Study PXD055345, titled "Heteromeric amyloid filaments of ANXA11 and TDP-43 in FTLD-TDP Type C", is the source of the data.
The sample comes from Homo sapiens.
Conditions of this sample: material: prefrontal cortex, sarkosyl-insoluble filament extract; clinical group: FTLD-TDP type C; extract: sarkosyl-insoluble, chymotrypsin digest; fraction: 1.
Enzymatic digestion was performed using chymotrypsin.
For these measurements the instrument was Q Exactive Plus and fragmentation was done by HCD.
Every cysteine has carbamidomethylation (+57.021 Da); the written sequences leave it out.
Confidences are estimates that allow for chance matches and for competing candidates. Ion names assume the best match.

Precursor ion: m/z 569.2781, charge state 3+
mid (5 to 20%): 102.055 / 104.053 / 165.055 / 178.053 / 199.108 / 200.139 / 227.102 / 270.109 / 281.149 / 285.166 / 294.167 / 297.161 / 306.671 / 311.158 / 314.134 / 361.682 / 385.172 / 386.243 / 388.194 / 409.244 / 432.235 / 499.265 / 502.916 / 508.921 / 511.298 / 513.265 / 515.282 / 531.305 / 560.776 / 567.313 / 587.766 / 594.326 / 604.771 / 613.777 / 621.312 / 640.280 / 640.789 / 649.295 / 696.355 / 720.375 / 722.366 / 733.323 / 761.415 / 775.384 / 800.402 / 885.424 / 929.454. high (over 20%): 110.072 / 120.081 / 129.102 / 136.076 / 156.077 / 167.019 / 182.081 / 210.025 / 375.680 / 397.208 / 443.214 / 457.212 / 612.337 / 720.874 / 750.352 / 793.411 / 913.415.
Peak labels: 136.08 [immonium Y], 750.35 [b6], 375.68 [b6++], 913.42 [b7], 457.21 [b7++], 397.21 [y7++], 110.07 [immonium H], 793.41 [y7], 182.08 [y1], 612.34 [int. PESAKV], 513.27 [int. PESAK], 604.77 [b10-H2O++], 227.10 [int. PE], 311.16 [b5++], 885.42 [a7], 621.31 [b5], 199.11 [int. TP], 567.31 [y5], 102.06 [immonium E], 613.78 [b10++], 281.15 [y2], 385.17 [int. PESA], 200.14 [int. AK], 314.13 [int. PES], 696.36 [y6], 409.24 [y3], 649.30 [b11++], 733.32 [b6-NH3], 386.24 [int. SAKV], 294.17 [b2]
Suggested sequence: HRTPEEYPESAKVY
Conf.: 0.99
PTMs: none
Molecular formula: C76H112N20O25
Calculated mass: 1704.8107 Da
Mass error: +1.0 ppm
Bonds covered: 10 of 13
Source protein: N(G),N(G)-dimethylarginine dimethylaminohydrolase 1 (DDAH1, O94760)
Protein positions: 236-249
Taxon: Homo sapiens
Precursor neutral mass: 1704.812 Da